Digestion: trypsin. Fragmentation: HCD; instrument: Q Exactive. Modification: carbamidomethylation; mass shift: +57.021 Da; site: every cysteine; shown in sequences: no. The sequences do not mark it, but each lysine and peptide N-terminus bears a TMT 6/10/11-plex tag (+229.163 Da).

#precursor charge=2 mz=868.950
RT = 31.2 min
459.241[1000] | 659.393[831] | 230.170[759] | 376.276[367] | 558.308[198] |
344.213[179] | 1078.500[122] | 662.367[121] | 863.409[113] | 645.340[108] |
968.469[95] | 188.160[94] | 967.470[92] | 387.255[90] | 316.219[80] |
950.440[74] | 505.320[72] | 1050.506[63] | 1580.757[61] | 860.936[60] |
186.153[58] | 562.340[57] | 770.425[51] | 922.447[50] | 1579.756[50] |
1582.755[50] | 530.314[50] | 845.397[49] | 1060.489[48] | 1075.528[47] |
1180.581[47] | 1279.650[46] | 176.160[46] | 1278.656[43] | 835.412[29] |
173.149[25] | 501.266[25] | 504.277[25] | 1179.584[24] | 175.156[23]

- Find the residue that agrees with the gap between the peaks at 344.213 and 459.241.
  The spacing comes out at 115.028. That corresponds to aspartate (D), residue mass 115.027.

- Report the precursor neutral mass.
  It comes to 1735.885 Da, via (m/z − 1.00728) × 2.

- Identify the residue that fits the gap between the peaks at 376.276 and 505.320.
  The difference is 129.044, which corresponds to glutamate (E), residue mass 129.043.

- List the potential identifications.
  NDVSW[Dioxidation]SQPGEK, probable

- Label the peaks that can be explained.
  b2+ 459.241
y4+ 659.393
tag ion 230.170
y1+ 376.276
b3+ 558.308
b1+ 344.213
b7+ 1078.500
b5+ 863.409
b4+ 645.340
a1+ 316.219
b6+ 950.440
y2+ 505.320
a7+ 1050.506
y3+ 562.340
y5-NH3+ 770.425
a6+ 922.447
a3+ 530.314
b5-H2O+ 845.397
b7-H2O+ 1060.489
y7-NH3+ 1075.528
y9+ isotope 1279.650
y9+ 1278.656
a5+ 835.412
y8+ 1179.584